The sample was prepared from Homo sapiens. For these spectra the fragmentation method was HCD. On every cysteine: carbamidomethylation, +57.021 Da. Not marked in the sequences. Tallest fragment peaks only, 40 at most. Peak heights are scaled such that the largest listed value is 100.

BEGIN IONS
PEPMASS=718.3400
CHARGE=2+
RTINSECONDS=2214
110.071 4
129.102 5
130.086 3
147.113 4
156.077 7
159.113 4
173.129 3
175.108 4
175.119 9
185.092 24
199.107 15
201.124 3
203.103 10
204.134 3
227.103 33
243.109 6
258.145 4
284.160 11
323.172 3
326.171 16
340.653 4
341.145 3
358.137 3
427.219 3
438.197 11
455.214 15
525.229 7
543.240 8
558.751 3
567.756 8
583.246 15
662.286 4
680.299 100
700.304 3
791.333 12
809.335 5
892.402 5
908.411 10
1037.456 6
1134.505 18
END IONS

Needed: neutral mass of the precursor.
A neutral mass of 1434.665 Da follows from (m/z − 1.00728) × 2.

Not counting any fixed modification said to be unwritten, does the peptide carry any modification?
No reportable modification.

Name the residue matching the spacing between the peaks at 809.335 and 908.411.
They sit 99.076 apart, and that matches valine (V) (residue mass 99.068).

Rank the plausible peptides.
  TTVPEVEPPQDSH - 99%

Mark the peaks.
{"imm H": 110.071, "y1": 156.077, "internal-TV-28": 173.129, "a2": 175.108, "b2-18": 185.092, "internal-PE-28": 199.107, "internal-TV": 201.124, "b2": 203.103, "internal-PE": 227.103, "y2": 243.109, "b3-18": 284.160, "internal-PPQ": 323.172, "internal-VPE": 326.171, "y6^2": 340.653, "internal-PQD": 341.145, "y3": 358.137, "internal-TVPE": 427.219, "internal-PPQD": 438.197, "internal-PEVE": 455.214, "internal-PPQDS": 525.229, "y10-18^2": 558.751, "y10^2": 567.756, "y5": 583.246, "y6-18": 662.286, "y6": 680.299, "y7-18": 791.333, "y7": 809.335, "y8": 908.411, "y9": 1037.456, "y10": 1134.505}

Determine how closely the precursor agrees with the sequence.
Compared with the calculated m/z (718.3386), the error amounts to +1.9 ppm.

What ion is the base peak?
Ion y6 is the peak at m/z 680.299: the last 6 residues (PPQDSH), charge 1+.

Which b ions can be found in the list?
b2.

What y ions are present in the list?
y1, y2, y3, y5, y6, y7, y8, y9 and y10.